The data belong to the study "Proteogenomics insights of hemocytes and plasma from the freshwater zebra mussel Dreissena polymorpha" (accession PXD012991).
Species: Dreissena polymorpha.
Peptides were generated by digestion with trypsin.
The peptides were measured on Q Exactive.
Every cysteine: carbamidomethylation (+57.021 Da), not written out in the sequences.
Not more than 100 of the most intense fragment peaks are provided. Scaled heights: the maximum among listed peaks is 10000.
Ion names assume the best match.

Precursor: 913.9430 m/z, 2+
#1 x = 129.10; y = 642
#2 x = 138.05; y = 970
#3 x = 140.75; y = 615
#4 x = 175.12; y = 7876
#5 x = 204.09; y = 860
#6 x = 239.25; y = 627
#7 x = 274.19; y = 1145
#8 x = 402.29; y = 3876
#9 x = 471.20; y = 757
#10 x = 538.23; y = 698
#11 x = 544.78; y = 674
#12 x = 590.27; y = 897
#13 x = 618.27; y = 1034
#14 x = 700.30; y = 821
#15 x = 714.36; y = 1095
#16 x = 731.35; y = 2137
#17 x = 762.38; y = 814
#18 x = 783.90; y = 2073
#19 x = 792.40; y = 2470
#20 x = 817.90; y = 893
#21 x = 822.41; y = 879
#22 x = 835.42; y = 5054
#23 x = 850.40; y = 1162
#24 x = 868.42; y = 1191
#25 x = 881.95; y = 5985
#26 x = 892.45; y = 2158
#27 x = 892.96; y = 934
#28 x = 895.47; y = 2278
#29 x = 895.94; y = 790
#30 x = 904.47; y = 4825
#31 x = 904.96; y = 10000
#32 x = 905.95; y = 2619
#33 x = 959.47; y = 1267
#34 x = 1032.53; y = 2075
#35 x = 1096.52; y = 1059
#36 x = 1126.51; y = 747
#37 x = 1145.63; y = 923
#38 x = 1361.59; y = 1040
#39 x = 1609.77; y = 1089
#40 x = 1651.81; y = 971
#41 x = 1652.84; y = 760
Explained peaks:
881.95,precursor-CH4SO++
402.29,y3
731.35,b6
959.47,y8
868.42,b7
850.40,b7-H2O
1096.52,y9
618.27,b5
1145.63,y10-CH4SO
822.41,y7
471.20,b4
129.10,y1-H2O
Top candidate: FGEHFLHHGTM(ox)DVRK
Probability: 90%
Modified residues: oxidation on M11
Intensity explained: 27%
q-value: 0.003
Observed mass: 1825.871 Da